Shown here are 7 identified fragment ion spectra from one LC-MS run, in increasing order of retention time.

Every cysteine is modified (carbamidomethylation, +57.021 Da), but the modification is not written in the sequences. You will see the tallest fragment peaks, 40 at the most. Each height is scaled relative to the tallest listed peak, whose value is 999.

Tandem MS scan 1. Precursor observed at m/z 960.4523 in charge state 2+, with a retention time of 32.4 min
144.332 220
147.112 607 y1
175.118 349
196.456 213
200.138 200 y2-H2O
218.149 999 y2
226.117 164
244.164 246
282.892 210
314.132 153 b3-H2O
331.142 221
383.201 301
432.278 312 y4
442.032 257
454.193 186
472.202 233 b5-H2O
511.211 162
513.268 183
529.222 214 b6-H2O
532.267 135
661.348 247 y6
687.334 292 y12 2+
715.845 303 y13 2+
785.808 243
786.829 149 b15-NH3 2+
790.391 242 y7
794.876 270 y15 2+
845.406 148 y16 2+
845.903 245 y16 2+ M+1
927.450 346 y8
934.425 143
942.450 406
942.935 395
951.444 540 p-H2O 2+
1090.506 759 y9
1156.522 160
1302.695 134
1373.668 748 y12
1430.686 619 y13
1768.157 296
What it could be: {"ETTGTGPSVYHENDTIAK": "99%"}
Molecular formula: C81H126N22O32

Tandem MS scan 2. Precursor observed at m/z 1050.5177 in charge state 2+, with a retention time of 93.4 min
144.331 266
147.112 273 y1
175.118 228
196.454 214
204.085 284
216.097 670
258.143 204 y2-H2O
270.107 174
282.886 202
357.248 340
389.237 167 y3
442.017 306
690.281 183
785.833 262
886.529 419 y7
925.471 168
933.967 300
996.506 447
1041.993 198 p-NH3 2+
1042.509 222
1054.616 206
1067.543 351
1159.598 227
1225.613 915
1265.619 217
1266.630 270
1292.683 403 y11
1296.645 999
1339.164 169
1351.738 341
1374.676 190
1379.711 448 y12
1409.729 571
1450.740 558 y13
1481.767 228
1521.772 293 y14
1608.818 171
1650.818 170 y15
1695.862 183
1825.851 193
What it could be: {"FSSQEAASSFGDDRLLIEK": "90%"}
Molecular formula: C91H142N24O33

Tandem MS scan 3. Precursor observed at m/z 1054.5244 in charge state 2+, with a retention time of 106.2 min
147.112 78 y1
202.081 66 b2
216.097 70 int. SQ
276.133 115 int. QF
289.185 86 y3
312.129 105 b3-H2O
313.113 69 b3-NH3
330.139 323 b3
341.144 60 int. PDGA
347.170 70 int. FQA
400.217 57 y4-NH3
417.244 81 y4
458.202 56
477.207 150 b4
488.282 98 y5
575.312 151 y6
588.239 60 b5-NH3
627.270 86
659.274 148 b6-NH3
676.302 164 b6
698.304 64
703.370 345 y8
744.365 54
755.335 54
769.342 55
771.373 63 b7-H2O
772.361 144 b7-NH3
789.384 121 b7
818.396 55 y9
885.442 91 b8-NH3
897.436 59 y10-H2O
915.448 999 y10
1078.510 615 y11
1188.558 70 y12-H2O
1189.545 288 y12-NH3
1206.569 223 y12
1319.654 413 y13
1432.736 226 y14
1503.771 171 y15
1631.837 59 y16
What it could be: {"NSQFQALLQYPDGASAQAAK": "99%"}
Molecular formula: C92H142N26O31

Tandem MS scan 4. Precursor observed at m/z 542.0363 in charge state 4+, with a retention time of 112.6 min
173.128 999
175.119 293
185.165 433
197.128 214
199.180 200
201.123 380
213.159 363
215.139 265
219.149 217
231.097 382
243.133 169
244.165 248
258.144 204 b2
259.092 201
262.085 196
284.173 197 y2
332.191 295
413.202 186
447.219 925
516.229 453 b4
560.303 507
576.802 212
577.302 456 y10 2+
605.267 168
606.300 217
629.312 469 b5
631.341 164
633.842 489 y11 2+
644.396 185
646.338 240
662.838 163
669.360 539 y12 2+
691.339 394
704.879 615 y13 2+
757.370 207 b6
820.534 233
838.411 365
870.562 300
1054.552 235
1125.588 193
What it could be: {"KEEELQAALARIEEEAAHK": "90%"}
Molecular formula: C92H153N27O33

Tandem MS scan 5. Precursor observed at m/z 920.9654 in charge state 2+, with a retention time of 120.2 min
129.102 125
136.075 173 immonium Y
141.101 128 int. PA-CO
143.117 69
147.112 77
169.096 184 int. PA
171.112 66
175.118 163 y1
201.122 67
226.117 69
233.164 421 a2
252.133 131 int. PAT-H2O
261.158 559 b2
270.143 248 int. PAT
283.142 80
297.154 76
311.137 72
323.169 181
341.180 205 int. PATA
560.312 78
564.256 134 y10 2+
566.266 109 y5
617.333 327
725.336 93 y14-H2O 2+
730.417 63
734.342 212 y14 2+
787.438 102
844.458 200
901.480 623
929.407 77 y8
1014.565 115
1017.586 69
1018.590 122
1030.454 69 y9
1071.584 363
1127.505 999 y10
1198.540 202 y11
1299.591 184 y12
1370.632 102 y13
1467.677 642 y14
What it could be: {"FLIPATAPTSFEGNYGR": "99%"}
Molecular formula: C85H125N21O25

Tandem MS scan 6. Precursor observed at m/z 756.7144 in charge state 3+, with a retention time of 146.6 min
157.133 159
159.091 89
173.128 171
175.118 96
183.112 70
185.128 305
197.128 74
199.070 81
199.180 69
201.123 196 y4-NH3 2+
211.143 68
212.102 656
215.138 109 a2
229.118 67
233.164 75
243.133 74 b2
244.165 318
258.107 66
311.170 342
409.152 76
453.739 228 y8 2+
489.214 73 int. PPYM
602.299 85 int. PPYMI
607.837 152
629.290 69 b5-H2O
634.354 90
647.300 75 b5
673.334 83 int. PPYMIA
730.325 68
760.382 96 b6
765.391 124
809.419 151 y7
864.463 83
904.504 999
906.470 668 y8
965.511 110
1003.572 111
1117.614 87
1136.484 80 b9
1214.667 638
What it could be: {"ELFQELSCEIIPPYMIASK": "90%"}
Molecular formula: C103H162N22O31S2
Another precursor seems to contribute: ALIPNVPFQMLLR (2+, m/z 756.44): y1 175.118, b2 185.128, y7 904.504, y8 1003.572, y9 1117.614, y10 1214.667

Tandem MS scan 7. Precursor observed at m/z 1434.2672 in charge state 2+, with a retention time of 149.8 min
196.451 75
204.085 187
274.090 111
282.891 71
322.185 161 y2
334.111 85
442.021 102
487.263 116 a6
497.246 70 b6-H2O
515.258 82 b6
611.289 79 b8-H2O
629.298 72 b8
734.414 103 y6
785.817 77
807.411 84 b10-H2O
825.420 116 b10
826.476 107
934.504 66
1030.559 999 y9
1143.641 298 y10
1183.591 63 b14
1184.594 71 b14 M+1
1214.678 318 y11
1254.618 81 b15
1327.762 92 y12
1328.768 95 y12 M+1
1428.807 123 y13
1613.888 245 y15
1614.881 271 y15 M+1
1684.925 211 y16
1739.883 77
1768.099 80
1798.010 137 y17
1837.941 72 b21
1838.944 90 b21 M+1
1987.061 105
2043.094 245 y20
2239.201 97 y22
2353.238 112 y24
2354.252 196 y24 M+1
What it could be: {"GPGFGVGGPVGGMLAGQTIALPAQGLIEFR": "90%"}
Molecular formula: C130H207N35O36S

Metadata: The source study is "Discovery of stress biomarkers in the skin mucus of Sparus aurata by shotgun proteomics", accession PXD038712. Species sampled: Sparus aurata. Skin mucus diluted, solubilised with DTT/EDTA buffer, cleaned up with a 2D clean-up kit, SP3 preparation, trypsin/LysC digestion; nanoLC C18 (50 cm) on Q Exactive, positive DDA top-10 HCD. Enzyme used for proteolysis: trypsin. MS instrument: Q Exactive.